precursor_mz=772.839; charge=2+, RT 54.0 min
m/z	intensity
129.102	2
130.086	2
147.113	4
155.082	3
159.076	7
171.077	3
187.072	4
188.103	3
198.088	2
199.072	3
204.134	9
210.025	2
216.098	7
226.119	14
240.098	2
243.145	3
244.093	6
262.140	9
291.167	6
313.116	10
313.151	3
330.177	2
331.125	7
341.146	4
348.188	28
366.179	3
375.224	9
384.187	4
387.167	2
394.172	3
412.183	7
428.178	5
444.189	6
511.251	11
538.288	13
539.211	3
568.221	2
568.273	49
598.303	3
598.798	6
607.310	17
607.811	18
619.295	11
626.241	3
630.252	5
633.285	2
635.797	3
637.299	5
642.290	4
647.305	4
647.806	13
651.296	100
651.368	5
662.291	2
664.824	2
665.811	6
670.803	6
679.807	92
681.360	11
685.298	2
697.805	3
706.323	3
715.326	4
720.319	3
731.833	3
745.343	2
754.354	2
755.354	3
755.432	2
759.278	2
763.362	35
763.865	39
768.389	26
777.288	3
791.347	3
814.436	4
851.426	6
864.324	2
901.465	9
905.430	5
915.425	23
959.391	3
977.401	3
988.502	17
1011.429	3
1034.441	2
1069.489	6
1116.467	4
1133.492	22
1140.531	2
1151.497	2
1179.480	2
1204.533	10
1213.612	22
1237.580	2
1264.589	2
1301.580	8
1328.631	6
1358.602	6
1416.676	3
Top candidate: DAGPAW(+31.99)M(+15.99)SIGYGSGK - 0.90
Calculated mass: 1543.6613 Da
Matched intensity: 63%
Observed mass: 1543.663 Da
Order not shown by the fragments: none
Identified fragments: 147.113 = y1 | 204.134 = y2 | 291.167 = y3 | 348.188 = y4 | 511.251 = y5 | 568.273 = y6 | 681.360 = y7 | 768.389 = y8 | 915.425 = y9 | 1133.492 = y10 | 1204.533 = y11 | 1301.580 = y12 | 651.296 = y12 2+ | 1358.602 = y13 | 679.807 = y13 2+ | 715.326 = y14 2+ | 187.072 = b2 | 244.093 = b3 | 341.146 = b4 | 412.183 = b5 | 630.252 = b6 | 777.288 = b7 | 864.324 = b8 | 977.401 = b9 | 129.102 = y1-H2O | 130.086 = y1-NH3 | 330.177 = y4-H2O | 851.426 = y9-CH4SO | 1069.489 = y10-CH4SO | 1116.467 = y10-NH3 | 1140.531 = y11-CH4SO | 1237.580 = y12-CH4SO | 619.295 = y12-CH4SO 2+ | 642.290 = y12-H2O 2+ | 647.806 = y13-CH4SO 2+ | 670.803 = y13-H2O 2+ | 706.323 = y14-H2O 2+ | 394.172 = b5-H2O | 759.278 = b7-H2O | 959.391 = b9-H2O | 1179.480 = b11-H2O | 159.076 = a2 | 216.098 = a3 | 313.151 = a4 | 384.187 = a5 | 155.082 = int GP | 226.119 = int AGP | 387.167 = int PAW(+31.99) | 444.189 = int GPAW(+31.99)

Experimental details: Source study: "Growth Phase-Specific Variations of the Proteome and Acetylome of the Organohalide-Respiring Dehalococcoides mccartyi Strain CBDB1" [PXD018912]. Biological source: Dehalococcoides mccartyi CBDB1. Recorded for this sample: strain: CBDB1; material: cells; medium: carbonate-buffered synthetic medium with acetate, hydrogen and 1,2,3-trichlorobenzene. The protease here was trypsin.